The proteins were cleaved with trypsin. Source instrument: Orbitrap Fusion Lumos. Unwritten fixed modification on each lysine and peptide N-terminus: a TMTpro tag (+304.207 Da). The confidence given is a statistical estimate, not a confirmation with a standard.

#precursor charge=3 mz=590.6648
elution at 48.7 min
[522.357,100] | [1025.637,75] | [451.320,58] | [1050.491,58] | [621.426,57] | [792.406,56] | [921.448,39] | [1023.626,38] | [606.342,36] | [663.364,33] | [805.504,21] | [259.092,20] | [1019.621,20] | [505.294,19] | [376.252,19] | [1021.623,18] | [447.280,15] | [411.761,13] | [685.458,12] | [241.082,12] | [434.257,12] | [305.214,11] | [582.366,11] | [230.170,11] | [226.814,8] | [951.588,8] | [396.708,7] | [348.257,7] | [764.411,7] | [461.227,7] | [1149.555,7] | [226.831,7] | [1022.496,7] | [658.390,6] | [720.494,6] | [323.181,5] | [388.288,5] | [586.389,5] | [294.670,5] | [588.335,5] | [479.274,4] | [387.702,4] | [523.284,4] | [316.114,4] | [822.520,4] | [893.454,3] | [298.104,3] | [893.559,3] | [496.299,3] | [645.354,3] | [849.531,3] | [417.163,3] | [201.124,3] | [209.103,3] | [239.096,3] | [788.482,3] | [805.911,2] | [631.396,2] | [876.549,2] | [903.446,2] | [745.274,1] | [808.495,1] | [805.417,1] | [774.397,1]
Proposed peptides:
* EATGEEEVVAK - 99%
Theoretical neutral mass: 1768.9704 Da; Error: +1.2 ppm; Matched intensity: 61%; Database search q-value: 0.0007; Source protein: Uncharacterized protein (Bd3345, Q6MI31); Observed mass: 1768.973 Da; Stretches of unproven order: none
Peak identities: 451.320 y1, 522.357 y2, 621.426 y3, 720.494 y4, 849.531 y5, 434.257 b1, 505.294 b2, 606.342 b3, 663.364 b4, 792.406 b5, 921.448 b6, 1050.491 b7, 1149.555 b8, 588.335 b3-H2O, 645.354 b4-H2O, 774.397 b5-H2O, 903.446 b6-H2O, 764.411 a5, 893.454 a6, 1022.496 a7, 241.082 int. EE-H2O, 259.092 int. EE, 298.104 int. GEE-H2O, 316.114 int. GEE, 417.163 int. TGEE, 305.214 whole tag